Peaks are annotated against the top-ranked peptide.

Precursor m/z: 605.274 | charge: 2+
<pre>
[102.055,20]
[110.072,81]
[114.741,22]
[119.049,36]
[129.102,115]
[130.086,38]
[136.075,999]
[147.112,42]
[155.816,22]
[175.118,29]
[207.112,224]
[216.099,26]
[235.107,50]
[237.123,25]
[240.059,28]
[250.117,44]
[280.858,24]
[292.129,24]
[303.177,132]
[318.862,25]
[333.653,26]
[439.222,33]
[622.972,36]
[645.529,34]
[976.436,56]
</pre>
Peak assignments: y1 +K at 147.112 | y3 +YE at 439.222 | b2 +YA at 235.107 | b3 +G at 292.129 | y1-H2O at 129.102 | y1-NH3 at 130.086 | a2 at 207.112 | internal-TN at 216.099 | imm E at 102.055 | imm Y at 136.075
Possible peptides:
1. YAGTYTNYEK (very likely, 90%)
Elemental formula: C55H76N12O19; Bonds covered: 4 of 9; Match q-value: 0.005; Source protein: ABC transporter domain-containing protein (HMPREF9195_01379, A0AA87NPR8); Position in protein: 241-250

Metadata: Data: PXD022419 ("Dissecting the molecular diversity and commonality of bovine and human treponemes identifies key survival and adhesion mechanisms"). Proteins were proteolysed with trypsin. These spectra were measured on Q Exactive.